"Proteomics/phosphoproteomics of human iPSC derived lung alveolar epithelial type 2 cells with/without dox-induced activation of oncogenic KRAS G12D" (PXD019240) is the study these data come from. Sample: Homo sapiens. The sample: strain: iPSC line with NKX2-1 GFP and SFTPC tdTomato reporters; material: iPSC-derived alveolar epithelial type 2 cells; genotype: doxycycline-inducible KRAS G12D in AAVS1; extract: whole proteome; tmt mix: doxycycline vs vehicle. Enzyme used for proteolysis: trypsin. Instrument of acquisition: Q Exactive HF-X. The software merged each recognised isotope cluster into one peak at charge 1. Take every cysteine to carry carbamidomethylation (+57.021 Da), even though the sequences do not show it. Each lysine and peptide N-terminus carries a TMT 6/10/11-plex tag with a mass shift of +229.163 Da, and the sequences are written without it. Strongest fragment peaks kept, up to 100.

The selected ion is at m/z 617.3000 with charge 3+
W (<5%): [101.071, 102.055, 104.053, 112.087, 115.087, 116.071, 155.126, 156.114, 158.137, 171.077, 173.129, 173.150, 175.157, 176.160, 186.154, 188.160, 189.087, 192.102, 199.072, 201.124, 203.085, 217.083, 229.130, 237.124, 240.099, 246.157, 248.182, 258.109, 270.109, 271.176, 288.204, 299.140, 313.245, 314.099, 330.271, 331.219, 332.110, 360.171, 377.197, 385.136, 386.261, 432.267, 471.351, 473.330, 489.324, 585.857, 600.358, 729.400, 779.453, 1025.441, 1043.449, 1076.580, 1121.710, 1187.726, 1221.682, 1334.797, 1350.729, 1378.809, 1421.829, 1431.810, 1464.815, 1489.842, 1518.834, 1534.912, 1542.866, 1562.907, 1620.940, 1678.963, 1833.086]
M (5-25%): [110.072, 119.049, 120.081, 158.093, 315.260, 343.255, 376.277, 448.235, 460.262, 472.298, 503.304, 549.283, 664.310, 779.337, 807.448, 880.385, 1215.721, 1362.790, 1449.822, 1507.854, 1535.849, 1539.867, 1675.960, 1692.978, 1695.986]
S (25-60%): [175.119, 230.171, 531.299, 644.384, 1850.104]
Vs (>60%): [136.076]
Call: TEALYYTDDTAMAR - 99%
Modifications: only the fixed ones; Chemical formula: C77[13C]4H125N18[15N]O28S; Monoisotopic mass: 1848.8767 Da; Matched intensity: 56%; Protein's organism: Homo sapiens; Measured neutral mass: 1848.878 Da; Residues the ladder does not order: none
Peak identities: y(1) = 175.119, y(2) = 246.157, y(3) = 377.197, y(4) = 448.235, y(5) = 549.283, y(6) = 664.310, y(7) = 779.337, y(8) = 880.385, y(9) = 1043.449, b(1) = 331.219, b(2) = 460.262, b(3) = 531.299, b(4) = 644.384, b(5) = 807.448, y(1)-NH3 = 158.093, y(2)-NH3 = 229.130, y(3)-NH3 = 360.171, y(9)-H2O = 1025.441, a(2) = 432.267, a(3) = 503.304, a(5) = 779.453, internal TD-CO = 189.087, internal TD-H2O = 199.072, internal AM = 203.085, internal TD = 217.083, internal TDD-H2O = 314.099, internal TDD = 332.110, imm(E) = 102.055, imm(M) = 104.053, imm(R-NH3) = 112.087, imm(Y) = 136.076, tag ion = 230.171